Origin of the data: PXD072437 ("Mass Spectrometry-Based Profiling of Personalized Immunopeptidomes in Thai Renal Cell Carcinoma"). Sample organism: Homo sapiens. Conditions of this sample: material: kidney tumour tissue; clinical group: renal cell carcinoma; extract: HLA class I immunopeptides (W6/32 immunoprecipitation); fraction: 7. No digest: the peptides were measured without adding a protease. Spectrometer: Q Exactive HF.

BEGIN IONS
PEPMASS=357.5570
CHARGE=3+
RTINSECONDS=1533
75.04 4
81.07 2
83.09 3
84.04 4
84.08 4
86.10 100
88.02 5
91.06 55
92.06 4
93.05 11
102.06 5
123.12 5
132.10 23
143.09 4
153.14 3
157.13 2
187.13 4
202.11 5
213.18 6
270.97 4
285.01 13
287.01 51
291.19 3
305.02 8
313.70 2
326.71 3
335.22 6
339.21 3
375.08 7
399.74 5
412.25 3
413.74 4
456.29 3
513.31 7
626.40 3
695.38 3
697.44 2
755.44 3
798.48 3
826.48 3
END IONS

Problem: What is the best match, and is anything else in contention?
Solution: RLKDLEALL
How sure: 0.98

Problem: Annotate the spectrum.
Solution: 86.10 (imm L/I) | 132.10 (y1) | 513.31 (b4) | 102.06 (imm E) | 84.08 (imm K-NH3) | 413.74 (b7++) | 84.04 (imm E-H2O) | 626.40 (b5) | 755.44 (b6) | 798.48 (a7) | 826.48 (b7) | 313.70 (b5++)

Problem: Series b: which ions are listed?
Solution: b4, b5, b6 and b7.

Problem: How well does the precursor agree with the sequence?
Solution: That is an error of -0.3 ppm, since the calculated m/z is 357.5571.